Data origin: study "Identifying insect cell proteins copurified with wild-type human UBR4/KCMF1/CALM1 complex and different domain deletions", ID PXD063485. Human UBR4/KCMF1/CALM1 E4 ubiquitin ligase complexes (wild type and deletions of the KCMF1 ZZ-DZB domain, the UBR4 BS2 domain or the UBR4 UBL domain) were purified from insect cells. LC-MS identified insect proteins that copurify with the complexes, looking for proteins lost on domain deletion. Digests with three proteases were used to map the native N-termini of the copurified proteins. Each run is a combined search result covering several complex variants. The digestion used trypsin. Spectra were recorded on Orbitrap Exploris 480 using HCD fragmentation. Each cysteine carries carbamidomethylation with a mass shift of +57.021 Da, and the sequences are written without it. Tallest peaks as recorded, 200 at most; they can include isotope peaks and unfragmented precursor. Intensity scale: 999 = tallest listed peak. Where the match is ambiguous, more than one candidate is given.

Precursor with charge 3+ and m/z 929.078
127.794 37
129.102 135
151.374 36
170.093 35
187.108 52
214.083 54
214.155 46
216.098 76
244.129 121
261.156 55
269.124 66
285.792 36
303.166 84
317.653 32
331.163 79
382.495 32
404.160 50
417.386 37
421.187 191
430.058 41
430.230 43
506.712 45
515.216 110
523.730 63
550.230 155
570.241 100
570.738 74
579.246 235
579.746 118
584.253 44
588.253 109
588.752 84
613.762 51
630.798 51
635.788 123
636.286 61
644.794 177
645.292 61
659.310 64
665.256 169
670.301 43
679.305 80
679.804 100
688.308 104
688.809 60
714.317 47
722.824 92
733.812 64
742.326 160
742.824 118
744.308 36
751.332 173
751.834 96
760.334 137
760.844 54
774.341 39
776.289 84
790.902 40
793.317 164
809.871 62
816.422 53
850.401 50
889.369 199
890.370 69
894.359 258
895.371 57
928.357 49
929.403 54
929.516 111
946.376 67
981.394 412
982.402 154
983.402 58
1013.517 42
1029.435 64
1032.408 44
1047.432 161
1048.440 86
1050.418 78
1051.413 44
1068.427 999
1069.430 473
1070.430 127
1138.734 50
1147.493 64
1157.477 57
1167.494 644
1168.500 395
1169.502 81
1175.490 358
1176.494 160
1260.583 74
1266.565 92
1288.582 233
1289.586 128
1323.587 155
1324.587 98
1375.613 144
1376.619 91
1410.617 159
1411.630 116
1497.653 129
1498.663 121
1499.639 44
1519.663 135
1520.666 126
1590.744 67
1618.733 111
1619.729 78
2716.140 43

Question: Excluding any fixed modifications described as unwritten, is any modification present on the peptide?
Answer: No, none to report.

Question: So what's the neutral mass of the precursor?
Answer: Multiplying (m/z − 1.00728) by 3 gives a neutral mass of 2784.212 Da.

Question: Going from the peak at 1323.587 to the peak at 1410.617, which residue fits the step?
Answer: The peaks are 87.030 apart, matching serine (S) with residue mass 87.032.

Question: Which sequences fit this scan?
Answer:
  GGTAESRDDGTQLSSGVVSSTQDECNK (prob. 99%)

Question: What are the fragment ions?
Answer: [(129.102, "y1-H2O"), (187.108, "int VS"), (216.098, "b3"), (244.129, "y2-NH3"), (261.156, "y2"), (269.124, "b4-H2O"), (331.163, "int SSGV"), (404.160, "y3-NH3"), (421.187, "y3"), (430.230, "int TQLS"), (515.216, "b11-H2O(2+)"), (550.230, "y4"), (579.246, "b12-H2O(2+)"), (579.746, "b12-H2O(2+) iso1"), (584.253, "y10(2+)"), (588.253, "b12(2+)"), (588.752, "b12(2+) iso1"), (635.788, "b13-H2O(2+)"), (636.286, "b13-H2O(2+) iso1"), (644.794, "b13(2+)"), (645.292, "b13(2+) iso1"), (659.310, "b7"), (665.256, "y5"), (679.305, "b14-H2O(2+)"), (679.804, "b14-H2O(2+) iso1"), (688.308, "b14(2+)"), (688.809, "b14(2+) iso1"), (722.824, "b15-H2O(2+)"), (751.332, "b16-H2O(2+)"), (751.834, "b16-H2O(2+) iso1"), (760.334, "b16(2+)"), (774.341, "b8"), (776.289, "y6-NH3"), (793.317, "y6"), (809.871, "b17(2+)"), (850.401, "b18-H2O(2+)"), (889.369, "b9"), (890.370, "b9 iso1"), (894.359, "y7"), (981.394, "y8"), (982.402, "y8 iso1"), (983.402, "y8 iso2"), (1047.432, "b11"), (1048.440, "b11 iso1"), (1050.418, "y9-H2O"), (1051.413, "y9-H2O iso1"), (1068.427, "y9"), (1069.430, "y9 iso1"), (1070.430, "y9 iso2"), (1147.493, "a12"), (1157.477, "b12-H2O"), (1167.494, "y10"), (1168.500, "y10 iso1"), (1169.502, "y10 iso2"), (1175.490, "b12"), (1176.494, "b12 iso1"), (1260.583, "a13"), (1266.565, "y11"), (1288.582, "b13"), (1289.586, "b13 iso1"), (1323.587, "y12"), (1324.587, "y12 iso1"), (1375.613, "b14"), (1376.619, "b14 iso1"), (1410.617, "y13"), (1411.630, "y13 iso1"), (1497.653, "y14"), (1498.663, "y14 iso1"), (1519.663, "b16"), (1520.666, "b16 iso1"), (1590.744, "a17"), (1618.733, "b17"), (1619.729, "b17 iso1")]

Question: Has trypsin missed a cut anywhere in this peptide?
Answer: The count is 1, after R7.